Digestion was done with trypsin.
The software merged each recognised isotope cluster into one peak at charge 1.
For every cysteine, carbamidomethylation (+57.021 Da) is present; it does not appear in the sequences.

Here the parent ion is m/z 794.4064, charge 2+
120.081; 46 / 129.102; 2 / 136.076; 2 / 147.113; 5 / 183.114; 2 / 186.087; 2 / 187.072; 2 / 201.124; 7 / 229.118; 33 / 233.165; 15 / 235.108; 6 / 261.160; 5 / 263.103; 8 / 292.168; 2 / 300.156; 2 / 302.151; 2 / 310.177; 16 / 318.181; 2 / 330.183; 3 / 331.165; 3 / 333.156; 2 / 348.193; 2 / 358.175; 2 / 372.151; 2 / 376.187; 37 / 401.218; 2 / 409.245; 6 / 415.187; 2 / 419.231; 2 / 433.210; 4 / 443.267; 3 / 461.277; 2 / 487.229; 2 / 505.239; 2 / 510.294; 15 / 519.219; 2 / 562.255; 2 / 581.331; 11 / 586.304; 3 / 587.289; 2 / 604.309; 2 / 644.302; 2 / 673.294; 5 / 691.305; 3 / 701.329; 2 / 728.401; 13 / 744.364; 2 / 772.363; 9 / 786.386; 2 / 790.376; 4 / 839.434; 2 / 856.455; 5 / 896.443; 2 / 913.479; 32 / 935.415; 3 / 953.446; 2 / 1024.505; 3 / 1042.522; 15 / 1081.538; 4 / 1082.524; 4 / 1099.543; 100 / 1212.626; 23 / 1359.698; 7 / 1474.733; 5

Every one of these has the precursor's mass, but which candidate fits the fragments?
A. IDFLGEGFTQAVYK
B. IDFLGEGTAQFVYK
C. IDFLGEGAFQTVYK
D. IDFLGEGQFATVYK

Select D (IDFLGEGQFATVYK). A count of matched b and y ions gives 12 for A, 12 for B, 13 for C and 15 for D.

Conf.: almost certain, 99%
What each peak is:
147.11: y(1)
310.18: y(2)
409.25: y(3)
510.29: y(4)
581.33: y(5)
728.40: y(6)
856.46: y(7)
913.48: y(8)
1042.52: y(9)
1099.54: y(10)
1212.63: y(11)
1359.70: y(12)
1474.73: y(13)
229.12: b(2)
376.19: b(3)
129.10: y(1)-H2O
292.17: y(2)-H2O
839.43: y(7)-NH3
1024.51: y(9)-H2O
1081.54: y(10)-H2O
1082.52: y(10)-NH3
358.18: b(3)-H2O
201.12: a(2)
348.19: a(3)
186.09: int(GQ)
187.07: int(GE)
233.17: int(FL-CO)
235.11: int(DF-CO)
261.16: int(FL)
263.10: int(DF)
300.16: int(LGE)
318.18: int(FLG)
333.16: int(GQF)
372.15: int(GEGQ)
419.23: int(FATV)
433.21: int(DFLG)
120.08: imm(F)
136.08: imm(Y)